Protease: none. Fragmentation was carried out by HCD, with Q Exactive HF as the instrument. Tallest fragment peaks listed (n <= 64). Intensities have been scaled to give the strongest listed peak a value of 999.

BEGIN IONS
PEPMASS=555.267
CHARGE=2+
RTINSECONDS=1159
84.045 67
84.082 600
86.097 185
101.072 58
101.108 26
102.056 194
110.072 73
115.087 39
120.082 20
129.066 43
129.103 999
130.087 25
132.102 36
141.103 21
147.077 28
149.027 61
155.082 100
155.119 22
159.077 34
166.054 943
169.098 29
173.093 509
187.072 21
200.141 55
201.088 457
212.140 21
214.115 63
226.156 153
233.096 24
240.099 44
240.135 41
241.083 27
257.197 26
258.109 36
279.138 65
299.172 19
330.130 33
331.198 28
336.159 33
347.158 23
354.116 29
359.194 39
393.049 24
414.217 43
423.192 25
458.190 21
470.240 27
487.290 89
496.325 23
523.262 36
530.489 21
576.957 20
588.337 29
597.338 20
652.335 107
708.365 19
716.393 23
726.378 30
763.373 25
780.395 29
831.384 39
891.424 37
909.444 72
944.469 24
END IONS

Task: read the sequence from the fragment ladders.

Precursor m/z 555.267, charge 2+, neutral mass 1108.519 Da.

y ladder (C-terminus first), start = water + proton (19.018):
y1 166.054: +147.036 = M(+15.99)
y2 279.138: +113.084 = L/I
y3 336.159: +57.021 = G
y4 423.192: +87.033 = S
y6 652.335: +229.143 = possibly K + T (order not shown)
y7 780.395: +128.060 = Q
y8 909.444: +129.049 = E
Final y -> MH+: 200.08 = possibly A + E (order not shown)

Starting from a proton (1.007), the b series reads from the N-terminus:
b2 201.088: +200.081 = possibly A + E, or C + P (order not shown)
b3 330.130: +129.042 = E
b4 458.190: +128.060 = Q
b(n) 831.384: +373.194 = an unassigned stretch
b(n) 944.469: +113.085 = L/I
Between the last b ion and the whole peptide (MH+ - H2O): 147.05 = M(+15.99)

That gives <gap 200.081>EQ<gap 229.143>SGLM[+15.9949]; these steps do not settle the rest. Any L could be I.

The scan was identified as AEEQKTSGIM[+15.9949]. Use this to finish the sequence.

AE weighs 200.080, for the gap of 200.081.
KT weighs 229.143, for the gap of 229.143.
The whole peptide comes to 1108.507 Da, against 1108.519 measured.

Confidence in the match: confident
Matched peaks: 166.054 [y(1)+ +M[+15.9949]] | 279.138 [y(2)+ +I] | 336.159 [y(3)+ +G] | 423.192 [y(4)+ +S] | 652.335 [y(6)+ +KT] | 780.395 [y(7)+ +Q] | 909.444 [y(8)+ +E] | 201.088 [b(2)+ +AE] | 330.130 [b(3)+ +E] | 458.190 [b(4)+ +Q] | 831.384 [b(8)+] | 944.469 [b(9)+ +I] | 359.194 [y(4)-CH4SO+] | 588.337 [y(6)-CH4SO+] | 716.393 [y(7)-CH4SO+] | 763.373 [y(7)-NH3+] | 891.424 [y(8)-H2O+] | 173.093 [a(2)+] | 523.262 [prec-CH4SO++] | 240.099 [internal-EQ-H2O] | 258.109 [internal-EQ] | 84.045 [E-H2O immonium] | 84.082 [K-NH3 immonium] | 86.097 [L/I immonium] | 101.072 [Q immonium] | 101.108 [K immonium] | 102.056 [E immonium]